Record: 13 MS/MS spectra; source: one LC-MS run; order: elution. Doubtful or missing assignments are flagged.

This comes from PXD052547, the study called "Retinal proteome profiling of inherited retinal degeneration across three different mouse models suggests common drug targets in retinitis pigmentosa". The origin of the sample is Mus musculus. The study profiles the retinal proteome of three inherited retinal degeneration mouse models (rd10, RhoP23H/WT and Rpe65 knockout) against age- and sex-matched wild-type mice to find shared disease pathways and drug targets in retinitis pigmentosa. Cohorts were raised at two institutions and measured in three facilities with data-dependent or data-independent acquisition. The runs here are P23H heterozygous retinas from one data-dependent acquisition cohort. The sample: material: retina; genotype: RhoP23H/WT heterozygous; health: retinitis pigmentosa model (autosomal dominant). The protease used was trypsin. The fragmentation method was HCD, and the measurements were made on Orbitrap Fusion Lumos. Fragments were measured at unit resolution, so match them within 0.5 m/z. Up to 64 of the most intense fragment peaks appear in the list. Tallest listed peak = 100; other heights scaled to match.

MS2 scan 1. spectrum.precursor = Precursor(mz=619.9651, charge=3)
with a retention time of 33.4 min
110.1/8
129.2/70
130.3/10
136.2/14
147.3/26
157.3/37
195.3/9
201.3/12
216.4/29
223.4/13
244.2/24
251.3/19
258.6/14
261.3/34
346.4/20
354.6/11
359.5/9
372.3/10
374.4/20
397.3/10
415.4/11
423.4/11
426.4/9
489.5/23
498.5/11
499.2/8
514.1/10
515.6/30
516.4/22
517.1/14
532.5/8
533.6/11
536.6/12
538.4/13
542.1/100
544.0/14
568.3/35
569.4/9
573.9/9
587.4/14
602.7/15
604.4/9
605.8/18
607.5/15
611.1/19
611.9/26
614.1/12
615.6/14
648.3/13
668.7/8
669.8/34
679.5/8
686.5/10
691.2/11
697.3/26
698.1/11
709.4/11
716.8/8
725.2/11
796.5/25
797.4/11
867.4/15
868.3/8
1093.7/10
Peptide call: EEMEEITQQQLVHDK as its M+1 isotope
Confidence: leaning
Alternative assignments: ADEVTLSEAGSTAGPAEPR - doubtful
Another sequence also explains some of the peaks.
Neutral mass: 1856.873 Da (M+1 peak)
Fragment annotation, taking the likeliest candidate:
- 110.1: Imm-H
- 129.2: y1-H2O
- 147.3: y1
- 498.5: y8++
- 611.1: y5
- 648.3: b5
- 669.8: y11++
- 867.4: y7
- 868.3: y7 isotope

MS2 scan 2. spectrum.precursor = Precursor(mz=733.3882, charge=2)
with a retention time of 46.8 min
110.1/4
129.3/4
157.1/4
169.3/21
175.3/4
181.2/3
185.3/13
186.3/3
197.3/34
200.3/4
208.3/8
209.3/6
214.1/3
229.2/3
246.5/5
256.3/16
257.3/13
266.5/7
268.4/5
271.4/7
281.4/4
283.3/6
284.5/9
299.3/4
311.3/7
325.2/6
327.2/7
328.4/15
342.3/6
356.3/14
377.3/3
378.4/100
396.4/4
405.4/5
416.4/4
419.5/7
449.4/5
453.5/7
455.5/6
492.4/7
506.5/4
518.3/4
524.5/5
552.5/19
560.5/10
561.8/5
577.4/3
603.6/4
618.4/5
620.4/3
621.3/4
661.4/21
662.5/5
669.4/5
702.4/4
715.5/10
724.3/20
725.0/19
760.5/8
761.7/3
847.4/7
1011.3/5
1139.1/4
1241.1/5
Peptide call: IAAAQYSVTGSAVAR as its M+1 isotope
Confidence: tentative
Alternative assignments: IAAAQ(deam)YSVTGSAVAR - doubtful
The 1 Da shift has two readings: isotope or deamidation.
Neutral mass: 1464.762 Da (M+1 peak)
Fragment annotation, taking the likeliest candidate:
- 175.3: y1
- 185.3: b2
- 229.2: y2-NH3
- 256.3: b3
- 299.3: a4
- 328.4: y3-NH3
- 416.4: y4
- 455.5: b5
- 560.5: y6
- 618.4: b6
- 661.4: y7
- 662.5: y7 isotope
- 760.5: y8
- 847.4: y9

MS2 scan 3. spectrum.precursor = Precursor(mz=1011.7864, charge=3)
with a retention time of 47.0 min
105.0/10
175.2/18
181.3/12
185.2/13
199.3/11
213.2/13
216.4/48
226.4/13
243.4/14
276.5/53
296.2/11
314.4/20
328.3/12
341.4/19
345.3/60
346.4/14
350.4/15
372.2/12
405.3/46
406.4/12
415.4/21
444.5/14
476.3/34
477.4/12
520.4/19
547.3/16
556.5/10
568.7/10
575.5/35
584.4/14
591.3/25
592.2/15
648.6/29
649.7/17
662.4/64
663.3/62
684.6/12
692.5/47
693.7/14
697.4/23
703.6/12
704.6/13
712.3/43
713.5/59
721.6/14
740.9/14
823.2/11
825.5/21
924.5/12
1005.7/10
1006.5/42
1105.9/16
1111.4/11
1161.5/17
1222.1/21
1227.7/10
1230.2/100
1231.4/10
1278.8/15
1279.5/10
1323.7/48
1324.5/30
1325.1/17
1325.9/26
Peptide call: SQEMVHLVN(deam)KEPSETPDQC(cam)MTADETR
Confidence: fairly confident
Mods: deamidation on N9 and carbamidomethylation on C19 | Backbone bonds with an ion: 17 of 25 | Source protein: CD44 antigen (Cd44, P15379) | Protein positions: 742-767 | Neutral mass: 3032.337 Da | Stretches of unproven order: S1-Q2, N9-K10, E11-S13, E14-T15, P16-D17, Q18-M20
Fragment annotation:
- 175.2: y1
- 199.3: b2-NH3
- 216.4: b2
- 276.5: y2
- 328.3: b3-NH3
- 345.3: b3
- 405.3: y3
- 406.4: y3 isotope
- 476.3: b4
- 477.4: b4 isotope
- 520.4: y4
- 556.5: y9++
- 575.5: b5
- 584.4: b10++
- 591.3: y5
- 662.4: y11++
- 684.6: b18+++ or a6
- 692.5: y6
- 712.3: b6
- 740.9: b13++
- 825.5: b7
- 924.5: b8
- 1111.4: y9
- 1161.5: y20++
- 1222.1: b21++
- 1230.2: y21++
- 1278.8: b11-H2O
- 1323.7: y11
- 1324.5: y11 isotope

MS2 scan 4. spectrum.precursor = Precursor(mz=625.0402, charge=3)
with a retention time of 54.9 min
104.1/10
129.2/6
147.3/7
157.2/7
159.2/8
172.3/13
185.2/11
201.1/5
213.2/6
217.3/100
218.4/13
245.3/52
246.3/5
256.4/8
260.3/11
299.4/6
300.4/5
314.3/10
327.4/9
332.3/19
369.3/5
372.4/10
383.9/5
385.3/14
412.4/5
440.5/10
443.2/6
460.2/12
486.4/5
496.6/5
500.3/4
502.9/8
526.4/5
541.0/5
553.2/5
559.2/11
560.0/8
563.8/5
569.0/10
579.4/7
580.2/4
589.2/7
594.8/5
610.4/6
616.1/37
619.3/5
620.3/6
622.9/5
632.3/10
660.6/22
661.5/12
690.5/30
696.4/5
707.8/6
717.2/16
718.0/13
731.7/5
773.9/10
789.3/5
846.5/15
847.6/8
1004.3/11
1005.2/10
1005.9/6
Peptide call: LAAAILGGVDQIHIKPGAK as its M+1 isotope
Confidence: leaning
Alternative assignments: LAAAILGGVDQ(deam)IHIKPGAK - doubtful
The 1 Da shift has two readings: isotope or deamidation.
Source protein: rRNA 2'-O-methyltransferase fibrillarin (Fbl, P35550) | Protein positions: 150-168 | Neutral mass: 1872.099 Da (M+1 peak)
Fragment annotation, taking the likeliest candidate:
- 147.3: y1
- 157.2: a2
- 185.2: b2
- 256.4: b3
- 327.4: b4
- 372.4: y4
- 383.9: b9++
- 440.5: b5
- 500.3: y5
- 632.3: y12++
- 660.6: y13++
- 717.2: y14++
- 773.9: y15++

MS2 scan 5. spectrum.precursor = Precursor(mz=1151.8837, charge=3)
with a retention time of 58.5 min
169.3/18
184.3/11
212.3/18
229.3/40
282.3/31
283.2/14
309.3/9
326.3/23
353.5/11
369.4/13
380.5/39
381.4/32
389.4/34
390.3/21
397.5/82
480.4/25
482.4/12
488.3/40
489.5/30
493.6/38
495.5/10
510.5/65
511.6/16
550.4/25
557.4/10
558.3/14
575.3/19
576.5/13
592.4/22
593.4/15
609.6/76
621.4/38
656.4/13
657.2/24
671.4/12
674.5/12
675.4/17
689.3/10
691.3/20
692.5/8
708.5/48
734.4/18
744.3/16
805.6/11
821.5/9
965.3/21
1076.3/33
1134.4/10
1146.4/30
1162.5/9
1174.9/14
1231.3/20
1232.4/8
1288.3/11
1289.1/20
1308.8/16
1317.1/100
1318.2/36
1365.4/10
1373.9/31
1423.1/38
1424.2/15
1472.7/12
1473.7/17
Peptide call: NNPAIVVIGNN(deam)GQINYDHQNDGATQALASC(cam)QR
Confidence: doubtful
Alternative assignments: NNPAIVVIGNNGQINYDHQN(deam)DGATQALASC(cam)QR - doubtful; NNPAIVVIGNNGQIN(deam)YDHQNDGATQALASC(cam)QR - doubtful; NNPAIVVIGNNGQINYDHQ(deam)NDGATQALASC(cam)QR - doubtful
Same sequence; the site is what is uncertain.
Neutral mass: 3452.629 Da
Fragment annotation, taking the likeliest candidate:
- 212.3: b2-NH3
- 229.3: b2
- 309.3: b3-NH3
- 326.3: b3
- 369.4: a4
- 397.5: b4
- 482.4: a5
- 510.5: b5
- 511.6: b5 isotope
- 550.4: y4
- 592.4: b6-NH3
- 609.6: b6
- 621.4: y5
- 708.5: b7
- 734.4: y6
- 805.6: y7
- 821.5: b8 or y22+++
- 1076.3: y30+++
- 1317.1: y24++
- 1373.9: y25++
- 1423.1: y26++
- 1472.7: y27++

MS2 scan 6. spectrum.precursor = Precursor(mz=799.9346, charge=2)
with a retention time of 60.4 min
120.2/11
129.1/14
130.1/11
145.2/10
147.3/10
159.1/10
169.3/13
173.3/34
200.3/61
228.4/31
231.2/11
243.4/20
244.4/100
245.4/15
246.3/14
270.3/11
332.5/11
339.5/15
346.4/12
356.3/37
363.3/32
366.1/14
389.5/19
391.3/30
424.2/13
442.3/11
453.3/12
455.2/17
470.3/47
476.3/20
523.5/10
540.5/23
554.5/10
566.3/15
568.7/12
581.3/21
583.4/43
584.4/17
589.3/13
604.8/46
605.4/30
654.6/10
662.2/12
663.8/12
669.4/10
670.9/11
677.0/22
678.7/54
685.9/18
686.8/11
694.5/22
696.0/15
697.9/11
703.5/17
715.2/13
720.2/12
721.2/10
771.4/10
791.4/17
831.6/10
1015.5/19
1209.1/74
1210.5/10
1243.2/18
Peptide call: NIQNILAQNLSGGQK as its M+1 isotope
Confidence: confident
Mods: none | Backbone bonds with an ion: 9 of 14 | Source protein: ABC-type organic anion transporter ABCA8B (Abca8b, Q8K440) | Protein positions: 607-621 | Neutral mass: 1597.855 Da (M+1 peak) | Stretches of unproven order: N1-I2, L6-A7, S11-Q14
Fragment annotation:
- 147.3: y1
- 200.3: a2
- 228.4: b2
- 356.3: b3
- 442.3: a4
- 453.3: b4-NH3
- 470.3: b4
- 476.3: y5
- 566.3: b5-NH3
- 583.4: b5
- 584.4: b5 isotope
- 589.3: y6
- 685.9: y13++
- 703.5: y7
- 831.6: y8
- 1015.5: y10

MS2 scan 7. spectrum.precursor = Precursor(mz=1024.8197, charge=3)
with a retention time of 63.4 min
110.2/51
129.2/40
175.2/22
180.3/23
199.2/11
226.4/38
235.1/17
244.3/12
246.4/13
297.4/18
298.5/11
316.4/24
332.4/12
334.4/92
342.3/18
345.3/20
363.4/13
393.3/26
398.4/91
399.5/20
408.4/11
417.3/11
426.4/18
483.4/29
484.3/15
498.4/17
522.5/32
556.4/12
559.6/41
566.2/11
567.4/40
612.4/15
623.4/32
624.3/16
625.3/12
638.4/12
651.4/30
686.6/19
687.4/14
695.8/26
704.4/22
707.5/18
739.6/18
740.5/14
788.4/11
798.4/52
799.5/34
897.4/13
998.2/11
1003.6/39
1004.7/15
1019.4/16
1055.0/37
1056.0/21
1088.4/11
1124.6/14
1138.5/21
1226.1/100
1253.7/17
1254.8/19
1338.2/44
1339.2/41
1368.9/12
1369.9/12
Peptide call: LM(ox)HPQ(deam)PEDPAKESVQDENLVFEEFAR
Confidence: tentative
Alternative assignments: LM(ox)HPQPEDPAKESVQDENLVFEEFAR as its M+1 isotope - doubtful; LM(ox)HPQPEDPAKESVQ(deam)DENLVFEEFAR - doubtful
Source protein: S-arrestin (Sag, P20443) | Protein positions: 356-381 | Neutral mass: 3071.437 Da
Fragment annotation, taking the likeliest candidate:
- 110.2: Imm-H
- 175.2: y1
- 393.3: y3
- 483.4: b8++
- 522.5: y4
- 567.4: b10++
- 651.4: y5
- 704.4: b6-NH3
- 739.6: b13++
- 798.4: y6
- 799.5: y6 isotope
- 897.4: y7
- 1055.0: y18++
- 1124.6: y9
- 1138.5: b20++
- 1253.7: y10
- 1338.2: y23++
- 1368.9: y11
- 1369.9: y11 isotope

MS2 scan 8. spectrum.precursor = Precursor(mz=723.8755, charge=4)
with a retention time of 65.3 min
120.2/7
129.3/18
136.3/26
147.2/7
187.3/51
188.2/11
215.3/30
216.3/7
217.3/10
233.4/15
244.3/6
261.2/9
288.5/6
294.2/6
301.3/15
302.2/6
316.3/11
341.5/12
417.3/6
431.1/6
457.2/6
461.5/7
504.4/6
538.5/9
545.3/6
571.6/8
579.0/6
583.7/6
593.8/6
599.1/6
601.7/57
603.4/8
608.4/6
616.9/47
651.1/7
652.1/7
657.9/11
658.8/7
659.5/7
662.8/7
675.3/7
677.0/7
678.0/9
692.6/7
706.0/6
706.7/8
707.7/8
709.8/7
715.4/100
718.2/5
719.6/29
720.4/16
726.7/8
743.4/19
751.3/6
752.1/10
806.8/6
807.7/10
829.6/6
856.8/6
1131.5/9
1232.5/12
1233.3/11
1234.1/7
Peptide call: FIKPLSNAYHELAQVYSTNNPSELR as its M+1 isotope
Confidence: tentative
Alternative assignments: FIKPLSN(deam)AYHELAQVYSTNNPSELR - doubtful
The 1 Da shift has two readings: isotope or deamidation.
Neutral mass: 2891.473 Da (M+1 peak)
Fragment annotation, taking the likeliest candidate:
- 136.3: Imm-Y
- 261.2: b2
- 301.3: y5++
- 417.3: y3
- 504.4: y4
- 538.5: b14+++
- 601.7: y5
- 651.1: b11++
- 707.7: b12++
- 715.4: y6
- 719.6: precursor-H2O++++
- 829.6: y7
- 856.8: b15++

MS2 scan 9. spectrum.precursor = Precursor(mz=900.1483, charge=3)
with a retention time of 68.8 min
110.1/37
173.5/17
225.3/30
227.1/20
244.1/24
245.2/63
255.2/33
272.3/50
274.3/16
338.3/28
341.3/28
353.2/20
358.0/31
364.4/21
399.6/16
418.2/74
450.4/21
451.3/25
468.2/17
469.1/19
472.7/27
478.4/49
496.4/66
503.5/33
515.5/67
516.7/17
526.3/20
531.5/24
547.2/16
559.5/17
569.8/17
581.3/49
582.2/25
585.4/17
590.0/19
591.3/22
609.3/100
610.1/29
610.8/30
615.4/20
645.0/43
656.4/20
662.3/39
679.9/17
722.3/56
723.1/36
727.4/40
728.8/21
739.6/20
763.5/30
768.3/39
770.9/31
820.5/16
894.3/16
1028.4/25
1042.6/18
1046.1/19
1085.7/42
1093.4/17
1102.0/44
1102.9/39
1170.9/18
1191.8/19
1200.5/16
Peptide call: DGVSHLIQSGGLGGLQHN(deam)TVLVGWPR
Confidence: tentative
Alternative assignments: DGVSHLIQSGGLGGLQHNTVLVGWPR as its M+1 isotope - doubtful; DGVSHLIQSGGLGGLQ(deam)HNTVLVGWPR - doubtful
Source protein: Solute carrier family 12 member 5 (Slc12a5, Q91V14) | Protein positions: 775-800 | Neutral mass: 2697.423 Da
Fragment annotation, taking the likeliest candidate:
- 110.1: Imm-H
- 244.1: a3
- 272.3: y2
- 341.3: b4-H2O
- 364.4: y6++
- 496.4: b5
- 515.5: y4
- 526.3: b11++
- 609.3: b6
- 722.3: b7
- 727.4: y6
- 739.6: y13++
- 768.3: y14++
- 894.3: precursor-H2O+++
- 1042.6: y9
- 1102.0: y21++
- 1170.9: y22++

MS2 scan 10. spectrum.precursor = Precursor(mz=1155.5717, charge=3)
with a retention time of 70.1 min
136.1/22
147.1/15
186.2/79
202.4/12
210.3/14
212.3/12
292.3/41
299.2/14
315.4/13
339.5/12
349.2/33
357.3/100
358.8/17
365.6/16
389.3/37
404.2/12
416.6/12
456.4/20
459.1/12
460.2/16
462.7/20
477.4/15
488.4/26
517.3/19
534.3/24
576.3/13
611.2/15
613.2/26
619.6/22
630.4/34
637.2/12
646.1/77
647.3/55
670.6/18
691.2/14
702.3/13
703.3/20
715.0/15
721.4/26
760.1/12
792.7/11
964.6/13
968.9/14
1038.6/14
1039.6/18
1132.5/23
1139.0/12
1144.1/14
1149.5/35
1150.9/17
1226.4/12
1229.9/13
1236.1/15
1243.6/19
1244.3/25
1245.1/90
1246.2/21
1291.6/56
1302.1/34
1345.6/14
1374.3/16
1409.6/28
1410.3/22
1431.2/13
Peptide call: GQYQGLSQDPNSLSNLDQDLPNNMIHQVPIK as its M+1 isotope
Confidence: tentative
Alternative assignments: GQYQGLSQDPNSLSNLDQDLPN(deam)NMIHQVPIK - doubtful; GQYQGLSQDPNSLSNLDQDLPNN(deam)MIHQVPIK - doubtful
Neutral mass: 3463.693 Da (M+1 peak)
Fragment annotation, taking the likeliest candidate:
- 136.1: Imm-Y
- 147.1: y1
- 186.2: b2
- 349.2: b3
- 357.3: y3
- 456.4: y4
- 460.2: b4-NH3
- 477.4: b4
- 517.3: b5-NH3
- 534.3: b5
- 630.4: b6-NH3
- 646.1: y11++
- 721.4: y6
- 964.6: b18-H2O++
- 1038.6: y18++
- 1039.6: y28+++
- 1139.0: y20++
- 1149.5: precursor-H2O+++
- 1244.3: y22++
- 1302.1: y23++
- 1409.6: y25++

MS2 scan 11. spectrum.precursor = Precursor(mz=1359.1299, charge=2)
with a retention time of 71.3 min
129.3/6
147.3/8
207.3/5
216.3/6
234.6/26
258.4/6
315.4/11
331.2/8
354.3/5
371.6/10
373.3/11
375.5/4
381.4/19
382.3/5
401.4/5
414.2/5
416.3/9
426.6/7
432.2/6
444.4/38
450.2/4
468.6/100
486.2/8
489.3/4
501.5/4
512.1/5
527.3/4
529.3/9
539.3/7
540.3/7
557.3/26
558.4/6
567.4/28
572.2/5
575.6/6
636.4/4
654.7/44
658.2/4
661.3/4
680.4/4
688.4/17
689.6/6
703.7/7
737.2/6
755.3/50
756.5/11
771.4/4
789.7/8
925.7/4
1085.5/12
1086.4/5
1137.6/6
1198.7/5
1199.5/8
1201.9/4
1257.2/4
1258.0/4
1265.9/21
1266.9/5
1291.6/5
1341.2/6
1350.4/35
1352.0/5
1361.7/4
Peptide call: ADQELMTYSHDN(deam)IIC(cam)GITSVSFSK
Confidence: fairly confident
Alternative assignments: ADQELMTYSHDNIIC(cam)GITSVSFSK as its M+1 isotope - doubtful
The 1 Da shift has two readings: isotope or deamidation.
Mods: deamidation on N12 and carbamidomethylation on C15 | Backbone bonds with an ion: 15 of 23 | Source protein: Guanine nucleotide-binding protein G(I)/G(S)/G(T) subunit beta-1 (Gnb1, P62874) | Protein positions: 257-280 | Neutral mass: 2716.245 Da | Stretches of unproven order: A1-Q3, T7-D11, N12-I13, G16-I17
Fragment annotation, taking the likeliest candidate:
- 129.3: y1-H2O
- 147.3: y1
- 216.3: y2-H2O
- 234.6: y2
- 315.4: b3
- 381.4: y3
- 382.3: y3 isotope
- 416.3: a4
- 444.4: b4
- 468.6: y4
- 529.3: a5
- 557.3: b5
- 558.4: b5 isotope
- 567.4: y5
- 654.7: y6
- 688.4: b6
- 755.3: y7
- 756.5: y7 isotope
- 925.7: y9
- 1085.5: y10
- 1086.4: y10 isotope
- 1198.7: y11
- 1291.6: b11
- 1350.4: precursor-H2O++

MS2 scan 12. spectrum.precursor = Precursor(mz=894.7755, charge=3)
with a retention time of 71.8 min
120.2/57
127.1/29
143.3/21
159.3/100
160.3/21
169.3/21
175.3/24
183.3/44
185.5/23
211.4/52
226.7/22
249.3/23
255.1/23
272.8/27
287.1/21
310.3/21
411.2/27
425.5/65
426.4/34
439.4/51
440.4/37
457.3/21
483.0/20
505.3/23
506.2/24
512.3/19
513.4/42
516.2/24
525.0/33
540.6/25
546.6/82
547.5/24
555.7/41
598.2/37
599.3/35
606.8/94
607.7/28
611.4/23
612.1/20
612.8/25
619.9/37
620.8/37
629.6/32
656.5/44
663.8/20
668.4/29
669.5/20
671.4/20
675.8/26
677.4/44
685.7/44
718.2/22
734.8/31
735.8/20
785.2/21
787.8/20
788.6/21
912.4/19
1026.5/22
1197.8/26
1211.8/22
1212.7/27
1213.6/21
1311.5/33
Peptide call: no confident match
Neutral mass: 2681.305 Da

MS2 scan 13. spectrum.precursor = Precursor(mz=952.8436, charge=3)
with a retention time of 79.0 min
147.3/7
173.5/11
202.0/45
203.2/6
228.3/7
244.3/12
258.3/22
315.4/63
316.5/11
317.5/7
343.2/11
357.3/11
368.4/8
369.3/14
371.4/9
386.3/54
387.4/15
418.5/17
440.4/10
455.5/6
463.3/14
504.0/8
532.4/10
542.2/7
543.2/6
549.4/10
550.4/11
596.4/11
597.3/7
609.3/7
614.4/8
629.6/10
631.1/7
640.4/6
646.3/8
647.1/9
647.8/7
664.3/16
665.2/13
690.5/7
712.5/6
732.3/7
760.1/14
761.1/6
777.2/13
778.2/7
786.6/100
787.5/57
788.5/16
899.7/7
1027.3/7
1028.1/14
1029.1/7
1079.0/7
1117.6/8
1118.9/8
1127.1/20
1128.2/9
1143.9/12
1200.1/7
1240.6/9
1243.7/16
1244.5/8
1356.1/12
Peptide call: SLGLSLEETPVVFEN(deam)VSFHQATILPK
Confidence: doubtful
Neutral mass: 2855.509 Da
Fragment annotation:
- 147.3: y1
- 244.3: y2
- 258.3: b3
- 357.3: y3
- 371.4: b4
- 440.4: b5-H2O
- 1143.9: y20++ or b21++
- 1240.6: y11
- 1243.7: y22++
- 1356.1: b25++ or y12